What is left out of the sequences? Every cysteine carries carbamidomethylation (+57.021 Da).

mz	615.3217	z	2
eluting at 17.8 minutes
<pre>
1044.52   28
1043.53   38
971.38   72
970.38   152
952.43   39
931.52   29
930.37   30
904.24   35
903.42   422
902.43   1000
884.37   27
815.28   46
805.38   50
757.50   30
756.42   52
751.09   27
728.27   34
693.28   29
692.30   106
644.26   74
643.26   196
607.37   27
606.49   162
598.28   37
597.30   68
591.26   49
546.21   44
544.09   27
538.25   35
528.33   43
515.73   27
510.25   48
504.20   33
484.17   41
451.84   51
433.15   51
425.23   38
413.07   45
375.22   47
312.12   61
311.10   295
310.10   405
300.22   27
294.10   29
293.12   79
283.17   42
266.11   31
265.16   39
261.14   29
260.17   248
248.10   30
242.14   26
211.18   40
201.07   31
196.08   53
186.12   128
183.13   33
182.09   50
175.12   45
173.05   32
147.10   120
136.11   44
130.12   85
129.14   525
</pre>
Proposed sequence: [+27.9949]-NGKPITSEDIK (confidence 0.75)
Fragment assignments: y8 = 902.43; y1-H2O = 129.14; y8 isotope = 903.42; b3-H2O = 310.10; y2 = 260.17; p-H2O^2+ = 606.49; b9 = 970.38; y1 = 147.10; y6 = 692.30; b9 isotope = 971.38; b2-H2O = 182.09; y7 = 805.38; y5 = 591.26; a5 = 510.25; y3 = 375.22; b9-H2O = 952.43; b4 = 425.23; b5 = 538.25; y4 = 504.20; y6 isotope = 693.28; y8-H2O = 884.37; y9^2+ = 515.73; a3 = 300.22; y2-H2O = 242.14

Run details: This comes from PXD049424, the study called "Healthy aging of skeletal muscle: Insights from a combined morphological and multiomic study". Species of origin: Homo sapiens. Sample conditions: material: skeletal muscle biopsy; clinical group: healthy (no neuromuscular disorder); extract: whole tissue protein lysate, tryptic digest. Protein digestion was performed with trypsin. The peptide ions were fragmented by HCD; the mass spectrometer was Orbitrap Fusion Lumos. The fragment scans are low resolution (about ±0.5 m/z).